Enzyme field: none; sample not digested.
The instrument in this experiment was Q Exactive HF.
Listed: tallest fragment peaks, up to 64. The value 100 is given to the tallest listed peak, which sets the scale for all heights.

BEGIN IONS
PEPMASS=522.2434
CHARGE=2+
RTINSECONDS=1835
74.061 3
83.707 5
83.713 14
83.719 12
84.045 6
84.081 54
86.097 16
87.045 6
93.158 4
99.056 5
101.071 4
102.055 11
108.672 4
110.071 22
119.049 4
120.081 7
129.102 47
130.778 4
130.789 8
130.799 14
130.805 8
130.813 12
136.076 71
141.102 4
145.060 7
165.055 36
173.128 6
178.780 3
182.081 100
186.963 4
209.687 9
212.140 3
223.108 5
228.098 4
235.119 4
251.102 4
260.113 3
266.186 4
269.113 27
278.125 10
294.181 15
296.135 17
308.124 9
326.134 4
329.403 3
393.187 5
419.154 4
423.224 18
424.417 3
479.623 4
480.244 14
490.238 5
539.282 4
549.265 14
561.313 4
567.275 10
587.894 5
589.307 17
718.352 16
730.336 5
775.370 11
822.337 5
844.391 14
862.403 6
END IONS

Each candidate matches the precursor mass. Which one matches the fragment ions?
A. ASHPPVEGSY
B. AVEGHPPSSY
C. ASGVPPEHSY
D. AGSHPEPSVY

Selected: A, ASHPPVEGSY. In terms of matched b and y ions, the counts are 10 for A, 4 for B, 4 for C and 2 for D.

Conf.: confident, 99%
Fragment assignments: y1 182.081; imm Y 136.076; y2 269.113; imm H 110.071; internal-PPVE 423.224; b3 296.135; b6 589.307; b7 718.352; internal-PPV 294.181; internal-PPVEG 480.244; b9-18 844.391; b8 775.370; imm E 102.055; b3-18 278.125; internal-PPVEGS 567.275; y3-18 308.124; internal-GS 145.060; b9 862.403; imm E-18 84.045; y7-18 730.336; b4 393.187; b5 490.238; a6 561.313; y2-18 251.102; y3 326.134; internal-HP 235.119